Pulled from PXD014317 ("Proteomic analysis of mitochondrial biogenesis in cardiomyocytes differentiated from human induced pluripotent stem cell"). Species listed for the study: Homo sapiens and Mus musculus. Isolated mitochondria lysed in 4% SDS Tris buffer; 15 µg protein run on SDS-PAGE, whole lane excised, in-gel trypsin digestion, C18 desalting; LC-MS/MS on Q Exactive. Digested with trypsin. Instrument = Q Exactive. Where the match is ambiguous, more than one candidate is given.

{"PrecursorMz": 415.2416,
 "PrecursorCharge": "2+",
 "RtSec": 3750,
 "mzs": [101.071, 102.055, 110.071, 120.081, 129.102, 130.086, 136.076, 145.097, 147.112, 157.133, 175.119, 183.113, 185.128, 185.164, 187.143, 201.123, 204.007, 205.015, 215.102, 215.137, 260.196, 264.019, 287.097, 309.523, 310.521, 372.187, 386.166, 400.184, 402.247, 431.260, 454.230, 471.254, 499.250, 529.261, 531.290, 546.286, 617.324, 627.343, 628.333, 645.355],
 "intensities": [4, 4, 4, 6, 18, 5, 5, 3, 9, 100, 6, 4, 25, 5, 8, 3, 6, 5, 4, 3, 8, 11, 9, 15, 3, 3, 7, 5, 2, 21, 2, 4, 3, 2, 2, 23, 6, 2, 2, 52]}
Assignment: AIVDGNLK, 99%
Theoretical neutral mass: 828.4705 Da | Intensity explained: 71% | Cleavages seen: 5 of 7 | Order not shown by the fragments: A1-I2, G5-N6
Assigned peaks:
  147.112 y(1)+
  260.196 y(2)+
  431.260 y(4)+
  546.286 y(5)+
  645.355 y(6)+
  185.128 b(2)+
  129.102 y(1)-H2O+
  130.086 y(1)-NH3+
  529.261 y(5)-NH3+
  627.343 y(6)-H2O+
  628.333 y(6)-NH3+
  157.133 a(2)+
  215.102 VD internal
  287.097 DGN internal
  386.166 VDGN internal
  400.184 DGNL internal